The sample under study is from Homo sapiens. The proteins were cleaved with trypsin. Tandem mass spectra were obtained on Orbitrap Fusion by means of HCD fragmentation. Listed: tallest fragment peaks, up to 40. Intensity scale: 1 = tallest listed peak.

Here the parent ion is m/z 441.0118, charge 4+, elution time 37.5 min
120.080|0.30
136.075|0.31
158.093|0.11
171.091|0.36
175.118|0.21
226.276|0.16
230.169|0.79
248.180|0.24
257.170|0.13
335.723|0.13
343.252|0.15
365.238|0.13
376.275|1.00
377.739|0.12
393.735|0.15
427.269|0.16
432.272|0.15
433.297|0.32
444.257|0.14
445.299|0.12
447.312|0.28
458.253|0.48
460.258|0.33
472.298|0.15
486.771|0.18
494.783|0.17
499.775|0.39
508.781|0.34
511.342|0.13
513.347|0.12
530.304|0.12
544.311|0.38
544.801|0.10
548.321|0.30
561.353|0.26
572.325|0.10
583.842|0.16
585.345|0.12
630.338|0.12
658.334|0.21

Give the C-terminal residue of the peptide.
Lysine [K].

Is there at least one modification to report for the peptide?
Yes, this peptide has a TMT 6/10/11-plex tag on the N-terminus and a TMT 6/10/11-plex tag on K12.

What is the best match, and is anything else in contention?
#1 [+229.1629]-RDTALETALNAK[+229.1629], secure, 99%

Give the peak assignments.
230.169 [intact tag], 376.275 [y1], 393.735 [b5^2+], 447.312 [y2], 458.253 [b6^2+], 499.775 [b7-H2O^2+], 508.781 [b7^2+], 561.353 [y3]

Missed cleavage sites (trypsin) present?
Yes: after R1 (1 in all).

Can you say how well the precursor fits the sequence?
A theoretical m/z of 441.0122 puts the error at -1.0 ppm.